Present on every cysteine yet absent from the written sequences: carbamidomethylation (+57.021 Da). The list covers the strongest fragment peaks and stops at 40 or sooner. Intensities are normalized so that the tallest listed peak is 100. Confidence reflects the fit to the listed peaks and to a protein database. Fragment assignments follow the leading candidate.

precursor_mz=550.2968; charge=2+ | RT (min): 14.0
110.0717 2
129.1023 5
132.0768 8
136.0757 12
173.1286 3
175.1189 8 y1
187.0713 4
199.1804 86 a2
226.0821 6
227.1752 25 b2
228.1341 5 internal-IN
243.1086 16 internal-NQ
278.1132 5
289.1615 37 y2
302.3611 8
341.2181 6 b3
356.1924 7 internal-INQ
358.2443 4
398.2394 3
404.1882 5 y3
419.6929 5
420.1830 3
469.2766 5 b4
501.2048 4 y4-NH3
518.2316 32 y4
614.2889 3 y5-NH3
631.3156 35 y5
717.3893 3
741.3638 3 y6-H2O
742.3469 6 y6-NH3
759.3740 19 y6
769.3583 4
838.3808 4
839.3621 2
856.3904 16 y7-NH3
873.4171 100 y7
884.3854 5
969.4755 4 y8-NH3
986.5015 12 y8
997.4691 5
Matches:
#1 IINQLNDNR: 0.99
PTMs: none; Monoisotopic mass: 1098.5782 Da; Bond coverage: 8 of 8; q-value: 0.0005; Neutral mass: 1098.579 Da

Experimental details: The sample material stems from Legionella pneumophila. Peptides were generated by digestion with trypsin. Tandem mass spectra were obtained on Q Exactive by means of HCD fragmentation.